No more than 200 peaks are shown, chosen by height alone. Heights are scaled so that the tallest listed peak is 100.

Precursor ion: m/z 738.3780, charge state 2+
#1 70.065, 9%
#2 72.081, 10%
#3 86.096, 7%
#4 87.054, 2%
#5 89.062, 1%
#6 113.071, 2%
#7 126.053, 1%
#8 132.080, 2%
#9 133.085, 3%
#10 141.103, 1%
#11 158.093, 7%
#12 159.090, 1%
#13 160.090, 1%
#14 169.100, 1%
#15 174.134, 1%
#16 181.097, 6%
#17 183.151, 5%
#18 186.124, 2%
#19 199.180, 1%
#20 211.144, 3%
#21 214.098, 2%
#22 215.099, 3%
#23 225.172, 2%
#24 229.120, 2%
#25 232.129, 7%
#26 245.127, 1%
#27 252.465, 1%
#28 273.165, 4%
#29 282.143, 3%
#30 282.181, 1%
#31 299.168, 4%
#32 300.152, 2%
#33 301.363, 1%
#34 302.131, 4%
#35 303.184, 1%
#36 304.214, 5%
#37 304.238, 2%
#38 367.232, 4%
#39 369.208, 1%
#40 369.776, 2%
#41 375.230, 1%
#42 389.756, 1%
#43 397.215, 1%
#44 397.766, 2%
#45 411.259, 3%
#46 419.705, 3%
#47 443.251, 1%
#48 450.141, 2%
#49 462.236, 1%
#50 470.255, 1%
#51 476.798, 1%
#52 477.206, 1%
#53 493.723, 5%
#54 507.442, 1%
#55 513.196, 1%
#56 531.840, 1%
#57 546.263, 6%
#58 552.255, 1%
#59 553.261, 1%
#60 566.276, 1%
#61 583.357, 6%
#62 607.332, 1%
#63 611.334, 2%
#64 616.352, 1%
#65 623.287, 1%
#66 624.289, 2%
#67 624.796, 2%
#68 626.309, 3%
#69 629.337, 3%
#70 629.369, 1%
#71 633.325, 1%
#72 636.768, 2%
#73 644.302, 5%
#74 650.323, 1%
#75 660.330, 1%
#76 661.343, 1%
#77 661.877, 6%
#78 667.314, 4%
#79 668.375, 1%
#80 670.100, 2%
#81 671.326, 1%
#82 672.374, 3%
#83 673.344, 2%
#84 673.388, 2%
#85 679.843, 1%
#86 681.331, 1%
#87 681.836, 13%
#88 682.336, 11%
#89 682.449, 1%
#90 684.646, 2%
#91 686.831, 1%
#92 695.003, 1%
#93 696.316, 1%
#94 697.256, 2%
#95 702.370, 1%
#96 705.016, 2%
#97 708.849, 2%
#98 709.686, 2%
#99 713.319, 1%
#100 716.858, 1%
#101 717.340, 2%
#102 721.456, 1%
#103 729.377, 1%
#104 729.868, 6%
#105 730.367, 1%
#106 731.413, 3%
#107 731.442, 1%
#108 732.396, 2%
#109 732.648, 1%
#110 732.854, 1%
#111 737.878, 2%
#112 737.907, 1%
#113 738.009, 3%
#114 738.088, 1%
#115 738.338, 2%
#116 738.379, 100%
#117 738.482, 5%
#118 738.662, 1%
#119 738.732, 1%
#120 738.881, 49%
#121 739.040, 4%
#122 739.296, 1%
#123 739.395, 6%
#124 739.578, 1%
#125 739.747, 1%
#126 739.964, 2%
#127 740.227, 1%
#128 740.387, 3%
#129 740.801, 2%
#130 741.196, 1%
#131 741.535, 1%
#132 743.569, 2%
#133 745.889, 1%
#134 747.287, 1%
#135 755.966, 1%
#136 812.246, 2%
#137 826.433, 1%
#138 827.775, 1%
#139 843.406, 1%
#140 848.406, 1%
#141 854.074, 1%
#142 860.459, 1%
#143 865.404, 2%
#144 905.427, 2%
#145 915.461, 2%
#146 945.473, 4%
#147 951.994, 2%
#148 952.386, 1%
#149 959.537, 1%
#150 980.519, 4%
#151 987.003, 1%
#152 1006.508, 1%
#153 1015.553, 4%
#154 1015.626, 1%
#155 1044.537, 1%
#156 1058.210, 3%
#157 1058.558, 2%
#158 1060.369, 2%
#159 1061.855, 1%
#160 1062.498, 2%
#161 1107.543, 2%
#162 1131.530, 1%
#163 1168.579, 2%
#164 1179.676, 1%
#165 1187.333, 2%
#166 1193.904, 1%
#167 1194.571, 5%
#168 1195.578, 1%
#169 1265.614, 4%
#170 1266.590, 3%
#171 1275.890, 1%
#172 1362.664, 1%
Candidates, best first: unidentified
Neutral mass: 1474.741 Da

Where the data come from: The protein sample was treated with trypsin for digestion. Dissociation method: CID.